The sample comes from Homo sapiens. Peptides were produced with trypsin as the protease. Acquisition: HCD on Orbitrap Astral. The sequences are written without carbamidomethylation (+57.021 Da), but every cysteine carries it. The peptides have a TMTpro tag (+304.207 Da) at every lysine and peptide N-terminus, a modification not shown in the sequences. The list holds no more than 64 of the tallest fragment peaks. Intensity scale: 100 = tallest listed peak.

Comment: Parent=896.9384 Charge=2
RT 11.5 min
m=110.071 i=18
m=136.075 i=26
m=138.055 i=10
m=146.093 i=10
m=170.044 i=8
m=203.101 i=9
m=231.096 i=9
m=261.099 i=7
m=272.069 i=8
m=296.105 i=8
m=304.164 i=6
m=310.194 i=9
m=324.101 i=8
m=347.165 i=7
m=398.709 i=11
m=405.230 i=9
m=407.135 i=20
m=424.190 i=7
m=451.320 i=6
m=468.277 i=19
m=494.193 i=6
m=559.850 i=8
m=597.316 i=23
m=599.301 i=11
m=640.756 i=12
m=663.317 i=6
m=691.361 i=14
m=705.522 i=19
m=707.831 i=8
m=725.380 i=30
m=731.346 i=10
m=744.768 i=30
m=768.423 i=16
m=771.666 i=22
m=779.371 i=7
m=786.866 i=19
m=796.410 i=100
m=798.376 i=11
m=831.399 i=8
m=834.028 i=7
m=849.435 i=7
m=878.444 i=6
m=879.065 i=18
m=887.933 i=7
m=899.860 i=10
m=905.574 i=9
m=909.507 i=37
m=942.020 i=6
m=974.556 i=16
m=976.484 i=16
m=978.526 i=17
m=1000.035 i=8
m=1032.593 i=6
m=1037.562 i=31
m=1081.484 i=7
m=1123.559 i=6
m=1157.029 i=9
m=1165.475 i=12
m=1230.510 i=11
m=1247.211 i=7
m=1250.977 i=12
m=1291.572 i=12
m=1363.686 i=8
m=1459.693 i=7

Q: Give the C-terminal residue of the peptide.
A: Leucine or isoleucine, written L/I.

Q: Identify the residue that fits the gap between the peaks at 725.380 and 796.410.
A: Difference 71.030, in line with alanine (A) (residue mass 71.037).

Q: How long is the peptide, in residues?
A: Its length is 12 residues.

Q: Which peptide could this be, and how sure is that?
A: YEQAIQCYTEAI
Match probability: 99%

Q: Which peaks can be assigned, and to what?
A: 136.075: Imm-Y; 468.277: b1; 597.316: b2; 725.380: b3; 768.423: a4; 796.410: b4; 887.933: p-H2O++; 909.507: b5; 1037.562: b6